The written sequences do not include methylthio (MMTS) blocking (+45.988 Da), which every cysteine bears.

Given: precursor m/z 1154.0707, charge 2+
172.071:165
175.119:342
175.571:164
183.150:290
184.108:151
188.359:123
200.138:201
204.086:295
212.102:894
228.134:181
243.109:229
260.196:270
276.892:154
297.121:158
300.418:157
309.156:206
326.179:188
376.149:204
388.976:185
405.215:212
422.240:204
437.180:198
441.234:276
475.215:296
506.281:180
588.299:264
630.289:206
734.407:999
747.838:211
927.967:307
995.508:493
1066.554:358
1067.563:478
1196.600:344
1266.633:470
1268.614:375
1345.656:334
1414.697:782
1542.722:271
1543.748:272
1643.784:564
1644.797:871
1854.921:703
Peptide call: GNAPNPITEFAEANFPDYVLK
Chance of being right: 90%
Modifications: none
Molecular formula: C106H155N25O33
Mass error: +2.1 ppm
Neutral mass: 2306.127 Da
Residues the ladder does not order: G1-N2, P4-I7, T8-F10, A11-E12, N14-F15, P16-V19, L20-K21
Assigned peaks: y2 = 260.20 | y6 = 734.41 | y8 = 995.51 | y9 = 1066.55 | y11 = 1266.63 | y14 = 1643.78 | b2 = 172.07 | b3 = 243.11 | b5-NH3 = 437.18 | int PNP = 309.16 | int PDY = 376.15 | int PNPI = 422.24 | int PITE = 441.23 | int PDYV = 475.22 | int PITEF = 588.30 | y9 M+1 = 1067.56 | y14 M+1 = 1644.80

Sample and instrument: The biological source of the sample is Diaphorina citri. Whole psyllids cryoground, TCA/acetone precipitation, urea/TEAB resuspension, DTT reduction, MMTS alkylation, trypsin digestion, MCX SPE cleanup; LC-MS/MS on a Q Exactive. For digestion, trypsin was used. For these measurements the instrument was Q Exactive.